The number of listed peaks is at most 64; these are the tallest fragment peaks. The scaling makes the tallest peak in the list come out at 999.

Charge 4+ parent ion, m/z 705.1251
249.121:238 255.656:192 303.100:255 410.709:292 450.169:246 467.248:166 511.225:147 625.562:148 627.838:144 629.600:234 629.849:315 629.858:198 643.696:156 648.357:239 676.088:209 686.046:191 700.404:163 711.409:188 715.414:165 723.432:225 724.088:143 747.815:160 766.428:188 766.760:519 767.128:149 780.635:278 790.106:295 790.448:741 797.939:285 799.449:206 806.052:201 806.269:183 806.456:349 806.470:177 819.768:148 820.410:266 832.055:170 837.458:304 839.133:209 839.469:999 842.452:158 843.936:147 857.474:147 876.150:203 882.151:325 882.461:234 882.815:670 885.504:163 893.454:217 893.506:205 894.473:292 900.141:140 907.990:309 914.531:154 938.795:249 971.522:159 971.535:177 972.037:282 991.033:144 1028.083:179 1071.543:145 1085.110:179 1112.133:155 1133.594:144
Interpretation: [Acetyl]-MEFAELIKTPRVDNVVLHRPFYT, probability 99%
PTMs: acetylation on the N-terminus
Molecular formula: C130H201N33O35S
Taxon: Mus musculus
Precursor neutral mass: 2816.471 Da
Annotated peaks:
249.121 238 ?
255.656 192 ?
303.100 255 b2
410.709 292 y6++
450.169 246 b3
467.248 166 y7++
511.225 147 ?
625.562 148 ?
627.838 144 ?
629.600 234 y21++++
629.849 315 y21++++ iso1
629.858 198 ?
643.696 156 ?
648.357 239 ?
676.088 209 ?
686.046 191 ?
700.404 163 ?
711.409 188 ?
715.414 165 ?
723.432 225 ?
724.088 143 ?
747.815 160 ?
766.428 188 y19+++
766.760 519 ?
767.128 149 ?
780.635 278 ?
790.106 295 y20+++
790.448 741 ?
797.939 285 ?
799.449 206 ?
806.052 201 ?
806.269 183 ?
806.456 349 ?
806.470 177 ?
819.768 148 ?
820.410 266 y6
832.055 170 ?
837.458 304 ?
839.133 209 y21+++
839.469 999 ?
842.452 158 ?
843.936 147 b14++
857.474 147 ?
876.150 203 ?
882.151 325 y22+++
882.461 234 ?
882.815 670 ?
885.504 163 ?
893.454 217 b15++
893.506 205 ?
894.473 292 ?
900.141 140 b22+++
907.990 309 ?
914.531 154 ?
938.795 249 ?
971.522 159 ?
971.535 177 y16++
972.037 282 y16++ iso1
991.033 144 b17-NH3++
1028.083 179 y17++
1071.543 145 ?
1085.110 179 ?
1112.133 155 ?
1133.594 144 ?

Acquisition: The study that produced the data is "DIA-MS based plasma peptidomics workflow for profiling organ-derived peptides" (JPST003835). Sample organism: Mus musculus. There was no protease digestion in this experiment. Instrument: timsTOF HT.